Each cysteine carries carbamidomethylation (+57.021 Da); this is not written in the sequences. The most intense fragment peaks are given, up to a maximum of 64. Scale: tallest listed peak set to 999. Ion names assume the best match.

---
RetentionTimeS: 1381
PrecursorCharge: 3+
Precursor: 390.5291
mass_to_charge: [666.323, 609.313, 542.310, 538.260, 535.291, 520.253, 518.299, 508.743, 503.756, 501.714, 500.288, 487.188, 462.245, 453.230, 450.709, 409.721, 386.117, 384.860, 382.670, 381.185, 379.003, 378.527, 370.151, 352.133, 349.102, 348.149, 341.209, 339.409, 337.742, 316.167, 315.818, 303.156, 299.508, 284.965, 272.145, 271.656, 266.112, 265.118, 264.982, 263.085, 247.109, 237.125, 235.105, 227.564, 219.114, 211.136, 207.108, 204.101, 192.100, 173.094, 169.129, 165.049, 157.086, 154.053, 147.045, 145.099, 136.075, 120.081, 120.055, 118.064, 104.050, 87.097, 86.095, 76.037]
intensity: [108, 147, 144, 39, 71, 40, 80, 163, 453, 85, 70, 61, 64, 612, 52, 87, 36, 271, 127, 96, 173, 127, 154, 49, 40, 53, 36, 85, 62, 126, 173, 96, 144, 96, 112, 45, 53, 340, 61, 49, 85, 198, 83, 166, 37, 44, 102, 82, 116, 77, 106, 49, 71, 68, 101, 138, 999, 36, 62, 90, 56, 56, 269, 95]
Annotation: {"542.310": "y5", "271.656": "y5^2", "409.721": "y7^2 +FE", "453.230": "y8^2 +S", "503.756": "y9^2 +T", "265.118": "b2 +YT", "247.109": "b2-H2O", "237.125": "a2", "384.860": "prec-NH3^3", "235.105": "int. SF", "120.081": "immonium F", "136.075": "immonium Y"}
Suggested sequence: YTSFEPGGRR [90%]
Modified residues: none
Formula: C51H76N16O16
Monoisotopic mass: 1168.5625 Da
Precursor error: +2.5 ppm
Bonds covered: 4 of 9
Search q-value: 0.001
Source protein: Succinate dehydrogenase (sdhD, I3R8D7)
Protein's organism: Haloferax mediterranei
Neutral mass: 1168.565 Da
Residues the ladder does not order: F4-E5, P6-R10

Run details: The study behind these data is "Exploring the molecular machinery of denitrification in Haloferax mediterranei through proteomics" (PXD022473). The sample derives from Haloferax mediterranei ATCC 33500. Experimental condition: strain: R-4 (ATCC 33500); material: membrane fraction (detergent micelles); genotype: wild type; treatment: anaerobic with 50 mM nitrate (denitrifying); time: 6 days anaerobic incubation; medium: 20% salt water with 0.5% yeast extract; extract: Triton X-100 solubilised membrane proteins; method: reversed-phase peptide LC, positive ESI QTOF, Auto MS/MS. Digestion of the proteins employed trypsin. The data were collected using CID fragmentation.